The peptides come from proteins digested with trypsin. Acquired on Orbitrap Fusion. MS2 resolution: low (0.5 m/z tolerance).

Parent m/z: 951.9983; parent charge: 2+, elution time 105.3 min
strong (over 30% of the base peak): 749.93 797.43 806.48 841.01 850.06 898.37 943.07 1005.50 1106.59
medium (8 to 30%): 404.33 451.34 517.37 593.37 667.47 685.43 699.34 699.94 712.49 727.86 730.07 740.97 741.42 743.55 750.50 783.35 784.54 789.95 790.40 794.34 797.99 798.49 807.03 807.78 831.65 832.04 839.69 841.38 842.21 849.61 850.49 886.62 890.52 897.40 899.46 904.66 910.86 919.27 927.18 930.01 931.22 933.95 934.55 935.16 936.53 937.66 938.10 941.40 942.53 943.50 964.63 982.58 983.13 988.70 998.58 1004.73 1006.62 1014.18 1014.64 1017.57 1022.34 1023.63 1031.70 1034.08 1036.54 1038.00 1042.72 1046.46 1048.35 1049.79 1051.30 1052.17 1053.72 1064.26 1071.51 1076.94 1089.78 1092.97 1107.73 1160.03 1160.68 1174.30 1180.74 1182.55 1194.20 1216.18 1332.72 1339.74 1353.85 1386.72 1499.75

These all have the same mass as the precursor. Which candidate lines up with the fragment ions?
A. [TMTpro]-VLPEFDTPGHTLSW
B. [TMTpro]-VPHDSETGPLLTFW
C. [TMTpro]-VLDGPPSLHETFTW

Candidate A: [TMTpro]-VLPEFDTPGHTLSW. Matches among the b and y ions: 17 for A, 5 for B and 7 for C.

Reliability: 0.99
Annotated peaks:
- b1, 404.33
- b2, 517.37
- b4, 743.55
- b11++, 749.93
- y7, 797.43
- b12++, 806.48
- b13++, 850.06
- b5, 890.52
- y8, 898.37
- y8 13C, 899.46
- precursor-H2O++, 943.07
- b6, 1005.50
- b6 13C, 1006.62
- b7, 1106.59
- b7 13C, 1107.73
- y10, 1160.68
- y12, 1386.72
- y13, 1499.75